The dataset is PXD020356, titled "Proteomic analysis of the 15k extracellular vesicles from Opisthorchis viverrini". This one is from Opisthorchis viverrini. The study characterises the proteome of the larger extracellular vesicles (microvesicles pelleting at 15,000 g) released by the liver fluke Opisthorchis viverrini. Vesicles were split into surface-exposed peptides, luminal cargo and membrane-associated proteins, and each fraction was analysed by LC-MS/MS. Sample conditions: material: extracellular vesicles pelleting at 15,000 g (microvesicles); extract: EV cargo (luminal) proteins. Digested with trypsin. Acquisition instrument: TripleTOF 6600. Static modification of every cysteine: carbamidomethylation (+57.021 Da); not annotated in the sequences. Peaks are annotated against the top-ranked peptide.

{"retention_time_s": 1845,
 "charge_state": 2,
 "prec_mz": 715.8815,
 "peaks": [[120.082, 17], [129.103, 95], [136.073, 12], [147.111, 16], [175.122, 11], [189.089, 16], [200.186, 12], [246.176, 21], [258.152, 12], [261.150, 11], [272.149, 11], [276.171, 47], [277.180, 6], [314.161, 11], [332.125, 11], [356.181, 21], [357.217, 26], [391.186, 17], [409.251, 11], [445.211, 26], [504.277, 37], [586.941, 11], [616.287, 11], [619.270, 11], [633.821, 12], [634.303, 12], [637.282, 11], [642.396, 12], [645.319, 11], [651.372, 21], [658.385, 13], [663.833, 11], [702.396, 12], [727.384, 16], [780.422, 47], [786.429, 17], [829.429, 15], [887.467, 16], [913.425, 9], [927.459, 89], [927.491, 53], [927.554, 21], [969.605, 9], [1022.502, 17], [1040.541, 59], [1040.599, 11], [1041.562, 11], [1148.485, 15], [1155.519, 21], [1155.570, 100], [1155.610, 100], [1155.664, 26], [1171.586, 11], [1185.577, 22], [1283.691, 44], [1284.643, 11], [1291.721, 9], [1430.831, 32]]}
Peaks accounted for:
147.111  y1 +K
246.176  y2 +V
409.251  y3 +Y
651.372  y5 +EI
780.422  y6 +E
927.491  y7 +F
1155.610  y9 +DI
1283.691  y10 +K
276.171  b2 +FK
504.277  b4 +DI
1022.502  b8
1185.577  b9 +Y
1284.643  b10 +V
129.103  y1-H2O
633.821  b10-H2O++
357.217  int KDI
120.082  immonium F
136.073  immonium Y
ID: FKDIFEEIYVK (99%)
Modified residues: none; Backbone bonds with an ion: 8 of 10; Residues the ladder does not order: D3-I4, E7-I8